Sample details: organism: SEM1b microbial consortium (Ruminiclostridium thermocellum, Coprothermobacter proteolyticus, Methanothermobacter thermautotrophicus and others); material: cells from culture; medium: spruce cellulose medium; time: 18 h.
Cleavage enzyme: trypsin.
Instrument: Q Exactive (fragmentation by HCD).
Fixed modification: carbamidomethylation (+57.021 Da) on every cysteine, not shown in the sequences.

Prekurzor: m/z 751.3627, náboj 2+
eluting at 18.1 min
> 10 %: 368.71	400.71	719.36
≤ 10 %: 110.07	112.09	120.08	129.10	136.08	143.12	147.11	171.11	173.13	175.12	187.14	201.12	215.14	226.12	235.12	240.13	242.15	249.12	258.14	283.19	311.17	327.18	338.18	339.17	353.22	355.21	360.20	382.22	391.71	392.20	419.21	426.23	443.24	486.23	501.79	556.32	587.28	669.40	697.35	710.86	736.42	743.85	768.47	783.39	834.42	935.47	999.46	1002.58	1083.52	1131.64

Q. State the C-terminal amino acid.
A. Residue: arginine (R).

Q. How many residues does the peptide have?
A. The peptide is 12 residues long.

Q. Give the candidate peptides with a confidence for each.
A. [Gln->pyro-Glu]-QNIFTDPQRPM[Oxidation]R
ID confidence: very strong, 98%

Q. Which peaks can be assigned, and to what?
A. y1 at 175.12, y3 at 419.21, y6 2+ at 400.71, b3 at 339.17, b4 at 486.23, b5 at 587.28, b9 at 1083.52, y3-CH4SO at 355.21, y6-CH4SO at 736.42, y6-NH3 at 783.39, y6-CH4SO 2+ at 368.71, y6-NH3 2+ at 392.20, y8-NH3 at 999.46, a3 at 311.17, parent-CH4SO 2+ at 719.36, internal-PQR at 382.22, immonium R-NH3 at 112.09, immonium F at 120.08

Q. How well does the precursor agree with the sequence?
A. Calculated m/z 751.3645 implies an error of -2.3 ppm.

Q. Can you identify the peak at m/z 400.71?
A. At m/z 400.71 the ion is y6 2+, which denotes the last 6 residues (PQRPMR), charge 2+.

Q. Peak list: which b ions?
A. b3, b4, b5 and b9.